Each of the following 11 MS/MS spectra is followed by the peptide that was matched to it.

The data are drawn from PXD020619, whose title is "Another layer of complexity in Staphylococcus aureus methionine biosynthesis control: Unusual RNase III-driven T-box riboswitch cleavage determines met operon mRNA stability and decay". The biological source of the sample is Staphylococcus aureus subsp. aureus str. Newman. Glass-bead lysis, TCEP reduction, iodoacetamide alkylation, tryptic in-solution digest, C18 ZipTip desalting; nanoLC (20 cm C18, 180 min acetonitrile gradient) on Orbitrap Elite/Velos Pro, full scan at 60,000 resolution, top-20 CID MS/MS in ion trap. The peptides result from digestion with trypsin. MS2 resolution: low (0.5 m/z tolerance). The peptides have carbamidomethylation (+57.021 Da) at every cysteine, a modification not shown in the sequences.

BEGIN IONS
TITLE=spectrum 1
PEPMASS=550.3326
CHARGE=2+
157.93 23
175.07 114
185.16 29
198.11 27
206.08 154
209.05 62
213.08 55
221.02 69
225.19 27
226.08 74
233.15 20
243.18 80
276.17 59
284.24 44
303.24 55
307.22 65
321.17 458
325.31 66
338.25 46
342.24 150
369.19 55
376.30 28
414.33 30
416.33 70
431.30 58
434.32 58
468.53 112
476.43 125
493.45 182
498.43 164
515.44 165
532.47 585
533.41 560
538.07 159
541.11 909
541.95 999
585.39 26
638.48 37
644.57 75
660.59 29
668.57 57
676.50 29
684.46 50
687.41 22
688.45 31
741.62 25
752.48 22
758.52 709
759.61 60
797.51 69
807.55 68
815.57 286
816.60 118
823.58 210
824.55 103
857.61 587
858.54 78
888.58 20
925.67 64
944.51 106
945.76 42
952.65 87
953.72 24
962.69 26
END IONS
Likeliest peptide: NKVNEVIKR
Certainty: 0.99
Chemical formula: C47H86N16O14
Precursor mass error: -0.3 ppm
Backbone bonds with an ion: 8 of 8
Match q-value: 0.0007
From protein: Catabolite control protein A (ccpA, P67655)
Organism: Staphylococcus aureus
Measured neutral mass: 1098.651 Da
Stretches of unproven order: none
Matched peaks:
mz,ion
175.07,y1
303.24,y2
416.33,y3
515.44,y4
644.57,y5
758.52,y6
857.61,y7
493.45,y8²⁺
243.18,b2
342.24,b3
585.39,b5
684.46,b6
797.51,b7
925.67,b8
498.43,y4-NH3
225.19,b2-H2O
226.08,b2-NH3
325.31,b3-NH3
541.11,precursor-H2O²⁺
759.61,y6 M+1
858.54,y7 M+1

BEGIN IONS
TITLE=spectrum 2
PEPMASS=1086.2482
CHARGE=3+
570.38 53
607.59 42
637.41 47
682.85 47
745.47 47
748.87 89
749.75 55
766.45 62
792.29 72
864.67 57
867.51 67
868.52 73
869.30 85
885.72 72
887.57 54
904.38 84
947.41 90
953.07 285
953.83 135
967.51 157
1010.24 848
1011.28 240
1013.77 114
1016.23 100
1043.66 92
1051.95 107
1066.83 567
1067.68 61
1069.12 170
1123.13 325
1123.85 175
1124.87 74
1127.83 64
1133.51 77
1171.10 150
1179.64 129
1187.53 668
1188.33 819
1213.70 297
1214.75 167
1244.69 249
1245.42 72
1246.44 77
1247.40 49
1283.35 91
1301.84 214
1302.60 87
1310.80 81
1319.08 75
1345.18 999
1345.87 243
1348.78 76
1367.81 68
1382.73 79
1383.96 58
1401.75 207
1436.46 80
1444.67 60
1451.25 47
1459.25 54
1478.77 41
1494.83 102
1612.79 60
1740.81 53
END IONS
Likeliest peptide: LNLDISNIELIDPATSELKAELVQSFVER
Certainty: 0.90
Chemical formula: C144H238N36O49
Precursor mass error: -0.3 ppm
Backbone bonds with an ion: 7 of 28
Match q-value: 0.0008
From protein: Phosphate actyltransferase (pta, Q9L3S8)
Organism: Staphylococcus aureus
Measured neutral mass: 3255.723 Da
Stretches of unproven order: L1-I8, D12-P13, T15-Q24, S25-R29
Matched peaks:
mz,ion
637.41,y5
868.52,y15²⁺
904.38,y16²⁺
1010.24,y18²⁺
1066.83,y19²⁺
1123.13,y20²⁺
1187.53,y21²⁺
792.29,y21³⁺
1310.80,b24²⁺
1345.18,y24²⁺ or b25-H2O²⁺

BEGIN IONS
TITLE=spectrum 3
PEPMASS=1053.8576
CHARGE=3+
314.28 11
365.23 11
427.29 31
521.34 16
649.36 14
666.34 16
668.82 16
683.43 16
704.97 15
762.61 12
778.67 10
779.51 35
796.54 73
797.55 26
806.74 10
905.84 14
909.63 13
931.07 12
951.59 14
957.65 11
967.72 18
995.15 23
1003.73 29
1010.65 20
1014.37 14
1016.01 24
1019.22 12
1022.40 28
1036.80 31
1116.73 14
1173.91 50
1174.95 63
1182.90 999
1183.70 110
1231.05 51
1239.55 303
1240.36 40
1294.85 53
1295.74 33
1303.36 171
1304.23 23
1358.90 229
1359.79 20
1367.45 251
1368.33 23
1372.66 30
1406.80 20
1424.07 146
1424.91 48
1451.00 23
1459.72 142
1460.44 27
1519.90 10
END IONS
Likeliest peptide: NQALQQLPNFQTALNAANNEANKFGSNNK
Certainty: 0.90
Chemical formula: C134H211N43O46
Precursor mass error: +0.5 ppm
Backbone bonds with an ion: 8 of 28
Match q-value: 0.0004
From protein: Uncharacterized protein (NWMN_2270, A0A0H3KA57)
Organism: Staphylococcus aureus
Measured neutral mass: 3158.551 Da
Stretches of unproven order: P8-F10, Q11-K29
Matched peaks:
mz,ion
1003.73,y19²⁺
1182.90,y22²⁺
1239.55,y23²⁺
1303.36,y24²⁺
1367.45,y25²⁺
1424.07,y26²⁺
1459.72,y27²⁺
1016.01,y28³⁺
427.29,b4
796.54,b7
779.51,b7-NH3
797.55,b7 M+1

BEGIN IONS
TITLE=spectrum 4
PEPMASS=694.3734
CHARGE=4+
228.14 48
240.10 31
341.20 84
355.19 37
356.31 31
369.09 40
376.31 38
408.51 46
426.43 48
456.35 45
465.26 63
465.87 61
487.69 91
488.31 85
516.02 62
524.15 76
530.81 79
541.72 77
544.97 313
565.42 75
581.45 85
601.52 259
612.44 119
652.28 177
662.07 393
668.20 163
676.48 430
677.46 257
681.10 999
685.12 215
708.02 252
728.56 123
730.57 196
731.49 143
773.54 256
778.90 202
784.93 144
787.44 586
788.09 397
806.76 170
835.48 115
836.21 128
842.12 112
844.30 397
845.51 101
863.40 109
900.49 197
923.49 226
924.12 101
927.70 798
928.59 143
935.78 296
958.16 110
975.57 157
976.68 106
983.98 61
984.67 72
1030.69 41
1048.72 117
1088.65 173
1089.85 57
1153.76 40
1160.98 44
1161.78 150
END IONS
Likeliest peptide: RVNELYEALLNVGCITRPFPTGVR
Certainty: 0.99
Chemical formula: C123H200N36O35S
Precursor mass error: -1.9 ppm
Backbone bonds with an ion: 10 of 23
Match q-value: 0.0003
From protein: Histidinol-phosphate aminotransferase (hisC, A6QF32)
Organism: Staphylococcus aureus
Measured neutral mass: 2773.464 Da
Stretches of unproven order: R1-L5, Y6-A8, G13-I15, F19-R24
Matched peaks:
mz,ion
676.48,y6
773.54,y7
465.26,y8²⁺
1030.69,y9
516.02,y9²⁺
681.10,y12²⁺
730.57,y13²⁺
487.69,y13³⁺
787.44,y14²⁺
844.30,y15²⁺
900.49,y16²⁺
612.44,b5
975.57,b8
488.31,b8²⁺
1088.65,b9
544.97,b9²⁺
601.52,b10²⁺
708.02,b12²⁺
923.49,b16²⁺
228.14,a2
976.68,b8 M+1

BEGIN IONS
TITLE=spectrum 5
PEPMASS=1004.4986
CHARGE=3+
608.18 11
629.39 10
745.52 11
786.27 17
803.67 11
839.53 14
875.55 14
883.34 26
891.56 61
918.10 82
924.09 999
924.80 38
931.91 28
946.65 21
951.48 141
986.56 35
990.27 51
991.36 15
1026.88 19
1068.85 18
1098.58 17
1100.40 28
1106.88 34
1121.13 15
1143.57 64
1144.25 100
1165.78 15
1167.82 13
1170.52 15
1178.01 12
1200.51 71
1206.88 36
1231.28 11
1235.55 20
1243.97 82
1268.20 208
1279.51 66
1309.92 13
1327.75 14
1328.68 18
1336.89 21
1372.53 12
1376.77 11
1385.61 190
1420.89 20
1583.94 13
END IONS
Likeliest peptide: EIPDASISFEVFADDLETMEKEAAILK
Certainty: 0.90
Chemical formula: C134H211N29O47S
Precursor mass error: +0.2 ppm
Backbone bonds with an ion: 7 of 26
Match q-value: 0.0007
From protein: Transaldolase (NWMN_1672, A0A0H3K955)
Organism: Staphylococcus aureus
Measured neutral mass: 3010.474 Da
Stretches of unproven order: E1-I2, F9-K27
Matched peaks:
mz,ion
1100.40,y19²⁺
1143.57,y20²⁺
1200.51,y21²⁺
1243.97,y22²⁺
1279.51,y23²⁺
1336.89,y24²⁺
891.56,y24³⁺
1385.61,y25²⁺
924.09,y25³⁺

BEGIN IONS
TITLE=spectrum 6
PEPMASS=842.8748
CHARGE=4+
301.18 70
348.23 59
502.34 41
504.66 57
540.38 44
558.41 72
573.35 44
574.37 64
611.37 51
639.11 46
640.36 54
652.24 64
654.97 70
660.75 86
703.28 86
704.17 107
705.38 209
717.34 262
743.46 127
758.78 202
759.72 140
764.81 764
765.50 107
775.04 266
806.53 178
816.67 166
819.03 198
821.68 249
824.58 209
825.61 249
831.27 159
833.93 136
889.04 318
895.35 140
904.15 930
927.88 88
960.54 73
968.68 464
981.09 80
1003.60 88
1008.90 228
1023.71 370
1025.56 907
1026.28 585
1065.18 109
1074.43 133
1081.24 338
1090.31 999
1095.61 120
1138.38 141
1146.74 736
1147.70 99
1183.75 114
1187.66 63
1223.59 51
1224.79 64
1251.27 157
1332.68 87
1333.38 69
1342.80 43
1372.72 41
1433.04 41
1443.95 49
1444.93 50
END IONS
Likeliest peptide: KPPFPTDGYGYEYNQRQDDDNYFEQPGK
Certainty: 0.90
Chemical formula: C151H206N38O51
Precursor mass error: +0.2 ppm
Backbone bonds with an ion: 10 of 27
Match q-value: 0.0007
Measured neutral mass: 3367.470 Da
Stretches of unproven order: P2-Y9, G10-Y11, N14-N21, P26-K28
Matched peaks:
mz,ion
301.18,y3
558.41,y5
705.38,y6
927.88,y15²⁺
1008.90,y16²⁺
1183.75,y19²⁺
1081.24,y27³⁺
1003.60,b9
502.34,b9²⁺
1223.59,b11
1251.27,b21²⁺
1332.68,b22²⁺
889.04,b22³⁺
981.09,b24³⁺
1023.71,b25³⁺
540.38,y5-H2O
765.50,b7-H2O
640.36,a6
806.53,y13²⁺ or b14-H2O²⁺

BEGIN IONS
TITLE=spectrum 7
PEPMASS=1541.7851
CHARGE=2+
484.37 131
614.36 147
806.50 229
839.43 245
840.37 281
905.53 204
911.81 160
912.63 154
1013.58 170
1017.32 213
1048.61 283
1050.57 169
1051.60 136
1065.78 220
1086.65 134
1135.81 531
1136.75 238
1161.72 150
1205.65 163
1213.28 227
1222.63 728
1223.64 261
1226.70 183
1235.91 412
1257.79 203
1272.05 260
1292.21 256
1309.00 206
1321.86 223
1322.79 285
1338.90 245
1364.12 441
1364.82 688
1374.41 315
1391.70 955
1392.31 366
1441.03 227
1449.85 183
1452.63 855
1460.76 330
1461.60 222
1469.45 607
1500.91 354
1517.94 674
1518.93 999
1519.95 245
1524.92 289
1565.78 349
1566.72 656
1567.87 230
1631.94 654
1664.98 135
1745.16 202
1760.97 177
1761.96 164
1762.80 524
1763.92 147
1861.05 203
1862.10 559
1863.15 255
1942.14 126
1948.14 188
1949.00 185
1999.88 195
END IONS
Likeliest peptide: SVDAQIIGEHGDTELPVWSHANIAGQPLK
Certainty: 0.90
Chemical formula: C136H212N38O44
Precursor mass error: +1.2 ppm
Backbone bonds with an ion: 11 of 28
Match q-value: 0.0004
From protein: L-lactate dehydrogenase 1 (ldh1, A6QDL6)
Organism: Staphylococcus aureus
Measured neutral mass: 3081.556 Da
Stretches of unproven order: S1-D3, A4-I6, I7-H10, G11-D12, T13-E14, P16-V17, N22-K29
Matched peaks:
mz,ion
840.37,y8
911.81,y9
1048.61,y10
1135.81,y11
1321.86,y12
1517.94,y14
1861.05,y17
1017.32,y19²⁺
1391.70,y26²⁺
614.36,b6
1050.57,b10
1222.63,b12
1452.63,b14
1565.78,b15
1948.14,b18
1086.65,b20²⁺
484.37,b5-NH3
1205.65,b12-NH3
1051.60,b10 M+1
1136.75,y11 M+1
1223.64,b12 M+1
1949.00,b18 M+1

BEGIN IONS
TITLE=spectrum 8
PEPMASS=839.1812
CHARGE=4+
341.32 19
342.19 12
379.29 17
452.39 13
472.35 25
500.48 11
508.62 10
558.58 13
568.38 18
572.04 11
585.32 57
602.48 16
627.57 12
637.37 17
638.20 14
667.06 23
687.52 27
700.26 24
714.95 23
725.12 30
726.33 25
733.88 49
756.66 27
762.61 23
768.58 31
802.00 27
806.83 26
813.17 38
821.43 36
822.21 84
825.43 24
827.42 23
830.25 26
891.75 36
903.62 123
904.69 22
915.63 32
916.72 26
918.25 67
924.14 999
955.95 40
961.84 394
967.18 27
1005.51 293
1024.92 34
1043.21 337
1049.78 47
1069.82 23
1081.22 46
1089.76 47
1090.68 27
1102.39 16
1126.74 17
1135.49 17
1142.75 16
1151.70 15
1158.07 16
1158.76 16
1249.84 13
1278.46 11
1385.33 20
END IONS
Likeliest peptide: LNLMIPSSSHLIELYNICSHPQANIYTPK
Certainty: 0.99
Chemical formula: C150H237N39O44S2
Precursor mass error: +0.3 ppm
Backbone bonds with an ion: 6 of 28
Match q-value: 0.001
From protein: Uncharacterized protein (NWMN_2580, A0A0H3KAX6)
Organism: Staphylococcus aureus
Measured neutral mass: 3352.696 Da
Stretches of unproven order: L1-N2, P6-L14, N16-K29
Matched peaks:
mz,ion
822.21,y14²⁺
903.62,y15²⁺
924.14,y24³⁺
961.84,y25³⁺
1005.51,y26³⁺
1043.21,y27³⁺
472.35,b4
585.32,b5

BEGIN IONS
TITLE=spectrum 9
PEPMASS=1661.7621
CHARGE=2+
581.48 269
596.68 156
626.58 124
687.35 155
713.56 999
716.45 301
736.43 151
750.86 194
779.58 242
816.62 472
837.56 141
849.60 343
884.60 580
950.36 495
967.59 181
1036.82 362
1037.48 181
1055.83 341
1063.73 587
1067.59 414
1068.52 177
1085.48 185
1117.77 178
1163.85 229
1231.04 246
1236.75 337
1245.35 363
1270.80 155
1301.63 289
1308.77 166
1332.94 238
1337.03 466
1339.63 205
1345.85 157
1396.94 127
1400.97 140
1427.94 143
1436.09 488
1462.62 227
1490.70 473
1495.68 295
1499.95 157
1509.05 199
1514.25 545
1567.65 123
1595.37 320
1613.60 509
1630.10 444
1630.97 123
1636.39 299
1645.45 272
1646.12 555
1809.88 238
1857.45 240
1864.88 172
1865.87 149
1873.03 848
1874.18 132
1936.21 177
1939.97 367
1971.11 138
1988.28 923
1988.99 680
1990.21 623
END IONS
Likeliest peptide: TNTNVTNAGYSLVDDEDDNSENQINPELIK
Certainty: 0.90
Chemical formula: C137H216N38O58
Precursor mass error: -0.7 ppm
Backbone bonds with an ion: 6 of 29
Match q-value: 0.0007
From protein: Bifunctional autolysin (atl, A0A0H3K7X7)
Organism: Staphylococcus aureus
Measured neutral mass: 3321.510 Da
Stretches of unproven order: T1-A8, G9-Y10, S11-L12, V13-D14, D15-D17, D18-I24, N25-K30
Matched peaks:
mz,ion
713.56,y6
1873.03,y16
816.62,b8
1036.82,b10
1236.75,b12
1809.88,b17
581.48,y5-H2O
1971.11,y17-NH3
1874.18,y16 M+1

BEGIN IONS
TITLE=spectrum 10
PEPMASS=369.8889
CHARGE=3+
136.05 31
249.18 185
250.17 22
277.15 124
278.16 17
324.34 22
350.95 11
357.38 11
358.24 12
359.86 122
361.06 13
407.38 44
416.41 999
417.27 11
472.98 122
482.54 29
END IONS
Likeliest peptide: YLIATTAAKR
Certainty: 0.90
Chemical formula: C50H86N14O14
Precursor mass error: +0.1 ppm
Backbone bonds with an ion: 4 of 9
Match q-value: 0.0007
From protein: DNA-directed RNA polymerase subunit omega (rpoZ, P66725)
Organism: Staphylococcus aureus
Measured neutral mass: 1106.645 Da
Stretches of unproven order: T5-R10
Matched peaks:
mz,ion
324.34,y6²⁺
359.86,y7²⁺
416.41,y8²⁺
472.98,y9²⁺
277.15,b2
407.38,y8-H2O²⁺
249.18,a2

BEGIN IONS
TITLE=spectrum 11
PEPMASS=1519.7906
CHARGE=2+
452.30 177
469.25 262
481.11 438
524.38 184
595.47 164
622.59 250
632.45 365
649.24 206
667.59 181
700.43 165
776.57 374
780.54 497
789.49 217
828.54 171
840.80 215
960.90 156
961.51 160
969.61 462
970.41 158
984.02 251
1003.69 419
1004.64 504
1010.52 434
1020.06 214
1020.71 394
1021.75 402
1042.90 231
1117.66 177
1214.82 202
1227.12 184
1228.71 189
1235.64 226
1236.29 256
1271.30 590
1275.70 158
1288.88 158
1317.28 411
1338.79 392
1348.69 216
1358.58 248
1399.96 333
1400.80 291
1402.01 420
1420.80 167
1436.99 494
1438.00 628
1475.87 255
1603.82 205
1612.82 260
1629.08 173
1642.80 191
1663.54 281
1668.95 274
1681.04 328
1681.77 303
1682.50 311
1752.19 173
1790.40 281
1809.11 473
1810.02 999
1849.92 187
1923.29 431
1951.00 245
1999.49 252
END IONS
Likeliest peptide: LQANAAPIQLPIGAEDEFEAIIDLVEMK
Certainty: 0.90
Chemical formula: C136H220N32O44S
Precursor mass error: -0.5 ppm
Backbone bonds with an ion: 8 of 27
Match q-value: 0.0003
From protein: Elongation factor G (fusA, A6QEJ9)
Organism: Staphylococcus aureus
Measured neutral mass: 3037.567 Da
Stretches of unproven order: L1-A5, A6-L10, E15-D16, E17-A20, I21-K28
Matched peaks:
mz,ion
960.90,y8
1436.99,y12
1681.04,y14
1752.19,y15
1809.11,y16
1271.30,y23²⁺
1020.71,b10
1117.66,b11
1003.69,b10-NH3